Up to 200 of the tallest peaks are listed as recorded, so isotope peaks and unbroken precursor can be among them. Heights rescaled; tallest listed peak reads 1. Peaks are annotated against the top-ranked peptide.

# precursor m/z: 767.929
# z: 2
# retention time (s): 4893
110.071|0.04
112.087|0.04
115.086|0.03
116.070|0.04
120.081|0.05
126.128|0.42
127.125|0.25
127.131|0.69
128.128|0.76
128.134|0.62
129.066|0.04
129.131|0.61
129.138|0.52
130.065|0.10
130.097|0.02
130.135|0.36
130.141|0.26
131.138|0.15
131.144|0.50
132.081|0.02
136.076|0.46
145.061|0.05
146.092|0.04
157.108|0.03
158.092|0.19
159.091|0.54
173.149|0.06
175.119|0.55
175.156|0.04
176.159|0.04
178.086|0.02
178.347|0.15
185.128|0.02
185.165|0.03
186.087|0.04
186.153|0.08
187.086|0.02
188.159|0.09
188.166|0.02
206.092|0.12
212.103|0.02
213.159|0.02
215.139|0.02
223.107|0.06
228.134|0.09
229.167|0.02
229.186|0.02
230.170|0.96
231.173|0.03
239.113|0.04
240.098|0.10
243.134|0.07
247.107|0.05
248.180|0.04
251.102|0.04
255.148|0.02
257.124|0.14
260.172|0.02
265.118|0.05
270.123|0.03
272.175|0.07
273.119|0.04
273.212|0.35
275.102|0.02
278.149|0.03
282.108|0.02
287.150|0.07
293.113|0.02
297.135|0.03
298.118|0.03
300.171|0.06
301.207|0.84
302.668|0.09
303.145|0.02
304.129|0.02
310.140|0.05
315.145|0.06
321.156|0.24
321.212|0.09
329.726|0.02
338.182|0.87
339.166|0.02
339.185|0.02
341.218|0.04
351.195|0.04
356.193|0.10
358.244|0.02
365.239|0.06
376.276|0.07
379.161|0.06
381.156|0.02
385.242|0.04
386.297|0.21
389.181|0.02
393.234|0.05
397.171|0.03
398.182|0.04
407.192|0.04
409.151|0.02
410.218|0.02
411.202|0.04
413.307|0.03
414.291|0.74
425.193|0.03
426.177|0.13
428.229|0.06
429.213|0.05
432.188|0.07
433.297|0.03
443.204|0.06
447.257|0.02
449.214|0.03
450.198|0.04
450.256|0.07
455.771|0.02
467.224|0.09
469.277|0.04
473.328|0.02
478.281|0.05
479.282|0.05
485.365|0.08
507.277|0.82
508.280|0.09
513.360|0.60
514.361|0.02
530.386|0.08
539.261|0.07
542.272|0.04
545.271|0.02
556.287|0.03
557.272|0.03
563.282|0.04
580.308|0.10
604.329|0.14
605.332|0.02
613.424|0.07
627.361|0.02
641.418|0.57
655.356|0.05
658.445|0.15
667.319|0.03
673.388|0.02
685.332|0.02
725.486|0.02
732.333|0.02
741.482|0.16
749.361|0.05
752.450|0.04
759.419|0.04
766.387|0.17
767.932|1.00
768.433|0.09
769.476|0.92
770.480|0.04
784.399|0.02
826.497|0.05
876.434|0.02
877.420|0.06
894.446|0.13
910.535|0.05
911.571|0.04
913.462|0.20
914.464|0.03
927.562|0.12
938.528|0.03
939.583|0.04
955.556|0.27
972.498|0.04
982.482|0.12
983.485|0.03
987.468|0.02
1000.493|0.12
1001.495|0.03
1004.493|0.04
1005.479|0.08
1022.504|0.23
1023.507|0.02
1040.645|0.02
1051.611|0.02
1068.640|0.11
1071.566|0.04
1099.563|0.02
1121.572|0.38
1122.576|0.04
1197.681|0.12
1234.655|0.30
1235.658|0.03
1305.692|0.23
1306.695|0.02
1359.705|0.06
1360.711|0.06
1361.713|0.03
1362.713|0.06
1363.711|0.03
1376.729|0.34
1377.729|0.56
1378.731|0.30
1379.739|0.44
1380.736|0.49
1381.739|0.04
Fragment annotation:
175.119,y1
338.182,y2
467.224,y3
580.308,y4
894.446,y6
1022.504,y7
1121.572,y8
1234.655,y9
301.207,b1
414.291,b2
513.360,b3
641.418,b4
955.556,b6
1068.640,b7
1197.681,b8
157.108,y1-H2O
158.092,y1-NH3
321.156,y2-NH3
449.214,y3-H2O
450.198,y3-NH3
563.282,y4-NH3
749.361,y5-NH3
876.434,y6-H2O
877.420,y6-NH3
1004.493,y7-H2O
1005.479,y7-NH3
752.450,b5-NH3
938.528,b6-NH3
1051.611,b7-NH3
273.212,a1
386.297,a2
485.365,a3
613.424,a4
927.562,a6
1040.645,a7
759.419,precursor-NH3^2
767.932,precursor^2
185.165,internal IV-CO
213.159,internal IV
215.139,internal LE-CO
228.134,internal VQ
243.134,internal LE
257.124,internal QQ
265.118,internal EY-CO
272.175,internal WL-CO
275.102,internal EY-H2O
287.150,internal QW-CO
293.113,internal EY
300.171,internal WL
315.145,internal QW
341.218,internal IVQ
356.193,internal VQQ
411.202,internal WLE-H2O
428.229,internal QWL
429.213,internal WLE
443.204,internal QQW
469.277,internal IVQQ
542.272,internal VQQW
556.287,internal QQWL
557.272,internal QWLE
112.087,immonium R-NH3
136.076,immonium Y
159.091,immonium W
230.170,whole tag
126.128,reporter ion
127.125,reporter ion
127.131,reporter ion
128.128,reporter ion
128.134,reporter ion
129.131,reporter ion
129.138,reporter ion
130.135,reporter ion
130.141,reporter ion
131.138,reporter ion
131.144,reporter ion
231.173,whole tag+i
339.185,y2+i
514.361,b3+i
768.433,precursor^2+i
1023.507,y7+i
1122.576,y8+i
1235.658,y9+i
Proposed peptide: [TMT6plex]-AIVQQWLEYR (confidence 0.99)
Elemental formula: C69[13C]4H112N17[15N]O18
Monoisotopic mass: 1533.8507 Da
Matched intensity: 65%
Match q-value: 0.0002
Taxon: Homo sapiens

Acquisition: Species in the dataset: Homo sapiens and Mus musculus. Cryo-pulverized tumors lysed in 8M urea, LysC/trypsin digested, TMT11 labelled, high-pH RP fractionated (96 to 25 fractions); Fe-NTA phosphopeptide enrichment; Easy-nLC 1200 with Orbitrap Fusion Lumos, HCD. Experimental condition: material: patient-derived xenograft tumor; clinical group: ER-positive breast cancer; fraction: 04. Protease for the digest: trypsin. Dissociation method: HCD.